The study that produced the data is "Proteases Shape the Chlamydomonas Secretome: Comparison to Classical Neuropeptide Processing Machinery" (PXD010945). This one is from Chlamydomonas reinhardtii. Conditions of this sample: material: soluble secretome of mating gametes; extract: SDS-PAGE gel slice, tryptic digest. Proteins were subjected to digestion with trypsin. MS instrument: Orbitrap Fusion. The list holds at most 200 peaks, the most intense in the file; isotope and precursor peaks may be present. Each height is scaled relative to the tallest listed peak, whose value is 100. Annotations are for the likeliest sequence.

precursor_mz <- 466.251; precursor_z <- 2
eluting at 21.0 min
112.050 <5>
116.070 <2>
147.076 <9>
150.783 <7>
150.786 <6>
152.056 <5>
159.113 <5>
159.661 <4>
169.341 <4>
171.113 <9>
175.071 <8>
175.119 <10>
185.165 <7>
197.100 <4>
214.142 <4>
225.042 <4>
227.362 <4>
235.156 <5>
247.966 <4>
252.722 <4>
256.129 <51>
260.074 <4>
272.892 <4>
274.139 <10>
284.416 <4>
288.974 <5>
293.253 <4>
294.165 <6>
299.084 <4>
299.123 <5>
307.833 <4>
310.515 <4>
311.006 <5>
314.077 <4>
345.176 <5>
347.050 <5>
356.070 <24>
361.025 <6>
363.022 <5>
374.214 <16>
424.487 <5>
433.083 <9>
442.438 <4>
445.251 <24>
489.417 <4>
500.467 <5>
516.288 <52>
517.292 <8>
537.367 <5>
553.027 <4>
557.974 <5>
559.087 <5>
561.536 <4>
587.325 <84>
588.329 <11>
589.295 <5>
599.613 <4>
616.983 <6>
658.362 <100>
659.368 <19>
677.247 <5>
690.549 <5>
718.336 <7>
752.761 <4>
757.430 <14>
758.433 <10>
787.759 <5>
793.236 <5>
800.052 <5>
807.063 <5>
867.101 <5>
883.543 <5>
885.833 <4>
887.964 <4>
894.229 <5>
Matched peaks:
175.12 y1
374.21 y3
445.25 y4
516.29 y5
587.33 y6
294.17 y6 2+
658.36 y7
757.43 y8
175.07 b2
274.14 b3
345.18 b4
256.13 b3-H2O
147.08 a2
171.11 internal VA
517.29 y5 isotope
588.33 y6 isotope
659.37 y7 isotope
758.43 y8 isotope
Best candidate: SSVAAAAAQR (99%)
Elemental formula: C37H66N14O14 | Calculated mass: 930.4883 Da | Matched intensity: 60% | Measured neutral mass: 930.487 Da